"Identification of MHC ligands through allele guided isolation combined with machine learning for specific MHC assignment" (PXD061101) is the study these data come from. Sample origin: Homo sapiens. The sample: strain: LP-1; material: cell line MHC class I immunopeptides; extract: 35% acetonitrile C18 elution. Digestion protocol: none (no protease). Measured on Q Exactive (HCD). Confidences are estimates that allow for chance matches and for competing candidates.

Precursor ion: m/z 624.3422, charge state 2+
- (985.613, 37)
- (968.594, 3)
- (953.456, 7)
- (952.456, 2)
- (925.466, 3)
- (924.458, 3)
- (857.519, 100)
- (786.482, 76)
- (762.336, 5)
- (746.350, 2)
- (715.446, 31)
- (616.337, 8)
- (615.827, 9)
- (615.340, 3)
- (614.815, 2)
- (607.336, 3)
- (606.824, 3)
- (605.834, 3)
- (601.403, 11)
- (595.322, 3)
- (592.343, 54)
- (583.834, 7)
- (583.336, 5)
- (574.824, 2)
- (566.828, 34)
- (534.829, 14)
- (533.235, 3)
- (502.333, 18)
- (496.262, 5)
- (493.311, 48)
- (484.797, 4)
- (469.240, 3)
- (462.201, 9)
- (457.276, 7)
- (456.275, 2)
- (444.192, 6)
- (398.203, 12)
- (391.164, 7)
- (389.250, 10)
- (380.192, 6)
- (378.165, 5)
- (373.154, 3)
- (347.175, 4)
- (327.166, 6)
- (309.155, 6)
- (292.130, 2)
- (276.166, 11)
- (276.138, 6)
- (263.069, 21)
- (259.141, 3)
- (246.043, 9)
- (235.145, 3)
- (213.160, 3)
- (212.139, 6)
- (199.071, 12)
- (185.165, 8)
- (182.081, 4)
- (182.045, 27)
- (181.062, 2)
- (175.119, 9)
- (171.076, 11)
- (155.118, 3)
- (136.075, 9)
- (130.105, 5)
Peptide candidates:
- DM(+15.99)KAANVLITR	0.99
Modified residues: oxidation on M2
Elemental formula: C52H94N16O17S
Calculated monoisotopic mass: 1246.6704 Da
Error: -0.4 ppm
Intensity explained: 78%
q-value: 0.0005
Organism: Homo sapiens
Measured neutral mass: 1246.670 Da
Ion assignments:
- (985.613, 37) [y9]
- (968.594, 3) [y9-NH3]
- (953.456, 7) [n/a]
- (952.456, 2) [n/a]
- (925.466, 3) [n/a]
- (924.458, 3) [n/a]
- (857.519, 100) [y8]
- (786.482, 76) [y7]
- (762.336, 5) [n/a]
- (746.350, 2) [b7]
- (715.446, 31) [y6]
- (616.337, 8) [n/a]
- (615.827, 9) [prec-NH3²⁺]
- (615.340, 3) [prec-H2O²⁺]
- (614.815, 2) [n/a]
- (607.336, 3) [n/a]
- (606.824, 3) [n/a]
- (605.834, 3) [n/a]
- (601.403, 11) [y5]
- (595.322, 3) [n/a]
- (592.343, 54) [prec-CH4SO²⁺]
- (583.834, 7) [n/a]
- (583.336, 5) [n/a]
- (574.824, 2) [n/a]
- (566.828, 34) [y10²⁺]
- (534.829, 14) [y10-CH4SO²⁺]
- (533.235, 3) [b5]
- (502.333, 18) [y4]
- (496.262, 5) [n/a]
- (493.311, 48) [y9²⁺]
- (484.797, 4) [y9-NH3²⁺]
- (469.240, 3) [b5-CH4SO]
- (462.201, 9) [b4]
- (457.276, 7) [n/a]
- (456.275, 2) [n/a]
- (444.192, 6) [b4-H2O]
- (398.203, 12) [b4-CH4SO]
- (391.164, 7) [b3]
- (389.250, 10) [y3]
- (380.192, 6) [n/a]
- (378.165, 5) [n/a]
- (373.154, 3) [b3-H2O]
- (347.175, 4) [int. M(+15.99)KA]
- (327.166, 6) [b3-CH4SO]
- (309.155, 6) [n/a]
- (292.130, 2) [n/a]
- (276.166, 11) [y2]
- (276.138, 6) [int. M(+15.99)K]
- (263.069, 21) [b2]
- (259.141, 3) [y2-NH3]
- (246.043, 9) [n/a]
- (235.145, 3) [n/a]
- (213.160, 3) [int. VL]
- (212.139, 6) [n/a]
- (199.071, 12) [b2-CH4SO]
- (185.165, 8) [int. VL-CO]
- (182.081, 4) [n/a]
- (182.045, 27) [n/a]
- (181.062, 2) [n/a]
- (175.119, 9) [y1]
- (171.076, 11) [n/a]
- (155.118, 3) [n/a]
- (136.075, 9) [n/a]
- (130.105, 5) [n/a]